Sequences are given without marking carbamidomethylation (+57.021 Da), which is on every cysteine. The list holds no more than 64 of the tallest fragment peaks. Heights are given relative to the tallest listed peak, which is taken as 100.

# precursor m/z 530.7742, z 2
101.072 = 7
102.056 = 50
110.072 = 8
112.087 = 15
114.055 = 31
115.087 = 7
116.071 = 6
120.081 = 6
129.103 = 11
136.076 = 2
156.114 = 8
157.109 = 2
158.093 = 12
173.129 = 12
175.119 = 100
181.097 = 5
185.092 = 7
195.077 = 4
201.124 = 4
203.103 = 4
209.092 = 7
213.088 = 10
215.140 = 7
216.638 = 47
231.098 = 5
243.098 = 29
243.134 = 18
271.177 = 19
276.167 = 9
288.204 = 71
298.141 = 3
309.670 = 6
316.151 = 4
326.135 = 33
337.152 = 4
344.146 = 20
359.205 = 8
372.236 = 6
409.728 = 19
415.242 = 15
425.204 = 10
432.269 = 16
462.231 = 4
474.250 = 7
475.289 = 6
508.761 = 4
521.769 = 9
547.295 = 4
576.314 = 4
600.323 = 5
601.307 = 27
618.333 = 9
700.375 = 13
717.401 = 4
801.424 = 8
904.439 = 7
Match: [Acetyl]-AETVADTRR 0.99
Modifications: acetylation on the N-terminus; Elemental formula: C42H73N15O17; Theoretical neutral mass: 1059.5309 Da; Precursor error: +2.8 ppm; Matched intensity: 63%; Backbone bonds with an ion: 7 of 8; Order taken from the database: T7-R8
Fragment ions: {"y1": 175.119, "y3": 432.269, "y4": 547.295, "y5": 618.333, "y5++": 309.670, "y6": 717.401, "y6++": 359.205, "y7++": 409.728, "y8++": 474.250, "b1": 114.055, "b2": 243.098, "b3": 344.146, "y1-H2O": 157.109, "y1-NH3": 158.093, "y3-NH3": 415.242, "y5-H2O": 600.323, "y5-NH3": 601.307, "y6-NH3": 700.375, "y7-NH3": 801.424, "b3-H2O": 326.135, "b4-H2O": 425.204, "a3": 316.151, "precursor-H2O++": 521.769, "internal-TV-CO": 173.129, "internal-TV": 201.124, "internal-ET-CO": 203.103, "internal-ET-H2O": 213.088, "internal-ET": 231.098, "immonium E": 102.056, "immonium R-NH3": 112.087}

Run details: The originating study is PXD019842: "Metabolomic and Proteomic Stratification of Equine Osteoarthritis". The sample derives from Equus caballus. Synovial fluid from horses with varying osteoarthritis severity was analysed by label-free proteomics, both native and after ProteoMiner depletion. The study aims to find protein markers that stratify osteoarthritis severity. Sample details: material: synovial fluid; extract: ProteoMiner depleted. The proteins had been digested by trypsin. The instrument was Q Exactive.